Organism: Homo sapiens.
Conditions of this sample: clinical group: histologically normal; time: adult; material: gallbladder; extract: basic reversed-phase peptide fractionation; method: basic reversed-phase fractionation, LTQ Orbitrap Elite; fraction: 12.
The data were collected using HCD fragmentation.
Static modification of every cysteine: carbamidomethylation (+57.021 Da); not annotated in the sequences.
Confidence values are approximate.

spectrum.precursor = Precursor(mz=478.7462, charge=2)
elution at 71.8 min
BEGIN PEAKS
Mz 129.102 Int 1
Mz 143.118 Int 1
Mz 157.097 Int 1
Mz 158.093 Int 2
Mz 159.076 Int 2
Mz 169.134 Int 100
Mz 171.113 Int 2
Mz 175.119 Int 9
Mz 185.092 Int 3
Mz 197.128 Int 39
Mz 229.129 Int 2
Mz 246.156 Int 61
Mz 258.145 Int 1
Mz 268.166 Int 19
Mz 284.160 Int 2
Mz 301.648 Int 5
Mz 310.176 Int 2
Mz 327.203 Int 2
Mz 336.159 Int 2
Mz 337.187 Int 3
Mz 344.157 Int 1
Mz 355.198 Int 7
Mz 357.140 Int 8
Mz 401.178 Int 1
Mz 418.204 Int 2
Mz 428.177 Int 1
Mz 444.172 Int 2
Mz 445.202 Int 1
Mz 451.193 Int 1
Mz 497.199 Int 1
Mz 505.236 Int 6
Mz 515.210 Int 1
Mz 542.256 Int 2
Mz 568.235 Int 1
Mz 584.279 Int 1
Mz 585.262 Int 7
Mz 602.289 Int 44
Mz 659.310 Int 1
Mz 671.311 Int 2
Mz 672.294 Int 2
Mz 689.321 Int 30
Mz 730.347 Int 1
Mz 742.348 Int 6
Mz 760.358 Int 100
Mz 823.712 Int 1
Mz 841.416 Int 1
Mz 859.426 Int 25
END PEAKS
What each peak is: 175.119 is y(1), 246.156 is y(2), 418.204 is y(4), 505.236 is y(5), 602.289 is y(6), 301.648 is y(6)++, 689.321 is y(7), 760.358 is y(8), 859.426 is y(9), 197.128 is b(2), 268.166 is b(3), 355.198 is b(4), 158.093 is y(1)-NH3, 229.129 is y(2)-NH3, 344.157 is y(3)-NH3, 401.178 is y(4)-NH3, 584.279 is y(6)-H2O, 585.262 is y(6)-NH3, 671.311 is y(7)-H2O, 672.294 is y(7)-NH3, 336.159 is y(7)-H2O++, 742.348 is y(8)-H2O, 841.416 is y(9)-H2O, 337.187 is b(4)-H2O, 169.134 is a(2), 327.203 is a(4), 143.118 is int. VA-CO, 157.097 is int. SP-CO, 159.076 is int. AS, 171.113 is int. VA, 185.092 is int. SP, 258.145 is int. VAS, 357.140 is int. PSGD, 428.177 is int. PSGDA
ID: PVASPSGDAR (prob. 99%)
Mods: none; Mass error: +5.8 ppm; Source protein: Filamin-A (FLNA, P21333)